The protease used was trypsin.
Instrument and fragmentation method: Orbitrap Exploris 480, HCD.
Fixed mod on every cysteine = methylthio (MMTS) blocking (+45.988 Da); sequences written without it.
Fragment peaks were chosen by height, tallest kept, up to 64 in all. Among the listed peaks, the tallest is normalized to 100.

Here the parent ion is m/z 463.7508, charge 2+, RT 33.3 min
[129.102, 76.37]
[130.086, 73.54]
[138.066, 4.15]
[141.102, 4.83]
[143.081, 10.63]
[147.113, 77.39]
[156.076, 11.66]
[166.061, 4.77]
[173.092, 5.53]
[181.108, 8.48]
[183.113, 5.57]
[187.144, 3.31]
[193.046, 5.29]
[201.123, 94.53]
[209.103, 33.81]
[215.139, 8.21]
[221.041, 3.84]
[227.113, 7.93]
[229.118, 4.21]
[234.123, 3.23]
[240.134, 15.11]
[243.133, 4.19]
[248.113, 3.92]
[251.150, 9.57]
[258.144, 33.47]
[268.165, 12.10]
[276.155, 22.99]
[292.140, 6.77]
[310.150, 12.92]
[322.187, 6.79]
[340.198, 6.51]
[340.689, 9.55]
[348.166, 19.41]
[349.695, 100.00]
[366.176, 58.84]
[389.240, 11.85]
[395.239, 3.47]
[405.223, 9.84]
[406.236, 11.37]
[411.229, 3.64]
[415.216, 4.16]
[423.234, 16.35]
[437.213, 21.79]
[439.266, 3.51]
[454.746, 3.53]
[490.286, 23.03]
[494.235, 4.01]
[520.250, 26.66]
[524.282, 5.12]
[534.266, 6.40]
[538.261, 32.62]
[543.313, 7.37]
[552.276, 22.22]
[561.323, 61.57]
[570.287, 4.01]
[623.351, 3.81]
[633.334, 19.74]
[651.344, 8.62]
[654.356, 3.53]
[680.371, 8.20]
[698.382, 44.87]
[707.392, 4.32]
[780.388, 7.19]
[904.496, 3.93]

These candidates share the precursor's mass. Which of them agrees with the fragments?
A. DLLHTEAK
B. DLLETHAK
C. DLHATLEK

It's C: DLHATLEK.

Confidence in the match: 0.99
Labelled peaks: {"y6++": 349.70, "a2": 201.12, "y1": 147.11, "y1-H2O": 129.10, "y1-NH3": 130.09, "y5": 561.32, "b3": 366.18, "y6": 698.38, "int. HA": 209.10, "y2-H2O": 258.14, "b5": 538.26, "b5-H2O": 520.25, "y4": 490.29, "y2": 276.16, "b4": 437.21, "b6-H2O": 633.33, "b3-H2O": 348.17, "int. LHAT": 423.23, "int. HAT": 310.15, "y3": 389.24, "y7++": 406.24, "int. LH": 251.15, "y6-H2O++": 340.69, "b6": 651.34, "int. HA-CO": 181.11, "int. TL": 215.14, "y6-H2O": 680.37, "y5-H2O": 543.31, "b7": 780.39, "int. LHA": 322.19, "int. HAT-H2O": 292.14, "int. AT": 173.09, "b2": 229.12, "int. LE": 243.13, "int. ATLE": 415.22, "a6": 623.35, "precursor-H2O++": 454.75, "int. TL-CO": 187.14}